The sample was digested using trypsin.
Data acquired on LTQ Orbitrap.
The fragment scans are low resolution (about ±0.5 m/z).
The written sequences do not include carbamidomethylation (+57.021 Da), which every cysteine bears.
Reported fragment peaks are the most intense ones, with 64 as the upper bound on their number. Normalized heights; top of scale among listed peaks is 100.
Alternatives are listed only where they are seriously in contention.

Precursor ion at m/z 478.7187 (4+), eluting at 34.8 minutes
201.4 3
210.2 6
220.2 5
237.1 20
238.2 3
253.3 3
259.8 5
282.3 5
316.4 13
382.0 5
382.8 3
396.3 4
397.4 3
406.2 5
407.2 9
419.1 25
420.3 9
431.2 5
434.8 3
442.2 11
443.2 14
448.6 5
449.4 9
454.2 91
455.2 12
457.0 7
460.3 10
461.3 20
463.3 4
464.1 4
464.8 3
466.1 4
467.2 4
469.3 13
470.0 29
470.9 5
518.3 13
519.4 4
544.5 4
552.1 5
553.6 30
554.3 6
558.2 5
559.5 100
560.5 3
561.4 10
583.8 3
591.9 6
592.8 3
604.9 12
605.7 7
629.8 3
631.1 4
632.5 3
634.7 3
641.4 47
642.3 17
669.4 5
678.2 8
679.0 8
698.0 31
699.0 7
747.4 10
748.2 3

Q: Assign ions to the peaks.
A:
- 237.1: b2
- 316.4: y5++
- 419.1: y3
- 420.3: y3 13C
- 454.2: y7++
- 460.3: b8++
- 518.3: y4
- 519.4: y4 13C
- 559.5: y14+++
- 561.4: y10++
- 604.9: y15+++
- 641.4: b11++
- 698.0: b12++
- 747.4: b13++

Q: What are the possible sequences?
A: VHCCPHGASCDLVHTR[Label:13C(6)] (0.99)